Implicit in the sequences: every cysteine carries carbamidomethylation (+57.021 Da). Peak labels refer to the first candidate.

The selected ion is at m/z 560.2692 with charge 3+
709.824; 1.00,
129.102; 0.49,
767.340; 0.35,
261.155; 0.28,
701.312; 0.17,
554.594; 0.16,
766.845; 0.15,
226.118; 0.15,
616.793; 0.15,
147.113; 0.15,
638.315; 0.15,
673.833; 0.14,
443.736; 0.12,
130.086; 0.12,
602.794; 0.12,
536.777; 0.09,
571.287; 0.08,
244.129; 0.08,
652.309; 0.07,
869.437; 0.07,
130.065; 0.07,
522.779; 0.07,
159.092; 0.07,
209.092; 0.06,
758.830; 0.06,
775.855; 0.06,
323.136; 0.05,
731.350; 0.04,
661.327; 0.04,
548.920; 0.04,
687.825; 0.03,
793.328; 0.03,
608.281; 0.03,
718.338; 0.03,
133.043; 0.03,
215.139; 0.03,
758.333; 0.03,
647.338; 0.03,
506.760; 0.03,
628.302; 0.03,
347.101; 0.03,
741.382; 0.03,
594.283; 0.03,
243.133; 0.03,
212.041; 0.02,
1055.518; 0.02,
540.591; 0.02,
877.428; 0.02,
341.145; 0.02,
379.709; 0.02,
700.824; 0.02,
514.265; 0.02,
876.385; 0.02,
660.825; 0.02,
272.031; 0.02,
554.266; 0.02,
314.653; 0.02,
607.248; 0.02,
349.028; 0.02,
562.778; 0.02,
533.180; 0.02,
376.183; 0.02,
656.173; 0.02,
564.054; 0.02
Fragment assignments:
- y_1 +K, 147.113
- y_2 +N, 261.155
- y_3 +D, 376.183
- y_5 +CA, 607.248
- y_6 +W, 793.328
- b_6²⁺, 379.709
- b_7²⁺ +Q, 443.736
- b_8²⁺ +W, 536.777
- b_9²⁺ +C, 616.793
- b_10²⁺ +A, 652.309
- b_11²⁺ +D, 709.824
- b_12²⁺ +N, 766.845
- y_1-H2O, 129.102
- y_1-NH3, 130.086
- y_2-NH3, 244.129
- b_5-NH3, 628.302
- b_5-NH3²⁺, 314.653
- b_6-NH3, 741.382
- b_7-NH3, 869.437
- b_8-NH3, 1055.518
- b_9-NH3²⁺, 608.281
- b_11-H2O²⁺, 700.824
- b_11-NH3²⁺, 701.312
- b_12-NH3²⁺, 758.333
- parent-H2O³⁺, 554.266
- parent-NH3³⁺, 554.594
- CAD internal, 347.101
- WCAD internal, 533.180
- imm. C(cam), 133.043
- imm. W, 159.092
Rank 1: RTARCLQWCADNK
Match confidence: high, 99%
PTMs: only the fixed ones
Mass error: +1.8 ppm
From protein: E3 ubiquitin-protein transferase MAEA (LOC113507212, A0A7E5WZK1)
Neutral mass: 1677.786 Da

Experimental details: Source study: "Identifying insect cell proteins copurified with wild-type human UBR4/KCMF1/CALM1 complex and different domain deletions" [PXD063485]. Species sampled: Trichoplusia ni. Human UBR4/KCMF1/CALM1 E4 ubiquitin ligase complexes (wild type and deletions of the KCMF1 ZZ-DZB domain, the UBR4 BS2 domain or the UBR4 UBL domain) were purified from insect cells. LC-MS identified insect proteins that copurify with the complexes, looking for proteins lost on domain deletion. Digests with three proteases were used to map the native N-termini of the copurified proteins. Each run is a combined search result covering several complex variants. Experimental condition: strain: High Five cells; material: purified recombinant human UBR4/KCMF1/CALM1 complex with copurified insect proteins; extract: HisTrap affinity and size-exclusion purification. Protease for the digest: trypsin. Acquisition: HCD on Orbitrap Exploris 480.